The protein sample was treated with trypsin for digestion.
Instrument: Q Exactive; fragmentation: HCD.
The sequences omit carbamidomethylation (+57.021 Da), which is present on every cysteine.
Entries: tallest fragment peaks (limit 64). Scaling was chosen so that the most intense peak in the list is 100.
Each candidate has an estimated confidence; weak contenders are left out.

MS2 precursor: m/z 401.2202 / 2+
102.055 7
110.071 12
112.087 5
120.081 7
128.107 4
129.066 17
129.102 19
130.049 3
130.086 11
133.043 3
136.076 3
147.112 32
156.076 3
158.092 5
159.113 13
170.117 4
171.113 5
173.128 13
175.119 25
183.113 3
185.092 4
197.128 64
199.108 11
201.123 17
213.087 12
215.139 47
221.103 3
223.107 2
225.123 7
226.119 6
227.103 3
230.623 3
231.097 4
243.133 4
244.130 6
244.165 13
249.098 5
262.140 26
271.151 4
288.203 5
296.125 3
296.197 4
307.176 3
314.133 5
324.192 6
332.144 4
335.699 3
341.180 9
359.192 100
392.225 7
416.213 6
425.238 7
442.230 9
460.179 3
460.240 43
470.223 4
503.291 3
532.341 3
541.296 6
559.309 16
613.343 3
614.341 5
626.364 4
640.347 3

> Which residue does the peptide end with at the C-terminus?
That is lysine (K).

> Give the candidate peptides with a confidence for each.
1) EIVTPDK 99%

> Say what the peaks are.
| m/z | ion |
|---|---|
| 359.192 | y3 |
| 215.139 | a2 |
| 460.240 | y4 |
| 147.112 | y1 |
| 262.140 | y2 |
| 129.102 | y1-H2O |
| 201.123 | VT internal |
| 559.309 | y5 |
| 173.128 | VT-CO internal |
| 213.087 | PD internal |
| 130.086 | y1-NH3 |
| 199.108 | TP internal |
| 442.230 | y4-H2O |
| 341.180 | y3-H2O |
| 425.238 | b4-H2O |
| 225.123 | b2-H2O |
| 102.055 | a1 |
| 324.192 | b3-H2O |
| 244.130 | y2-H2O |
| 541.296 | y5-H2O |
| 171.113 | TP-CO internal |
| 314.133 | TPD internal |
| 185.092 | PD-CO internal |
| 243.133 | b2 |
| 271.151 | y5-H2O(2+) |
| 230.623 | y4(2+) |
| 296.125 | TPD-H2O internal |
| 183.113 | VT-H2O internal |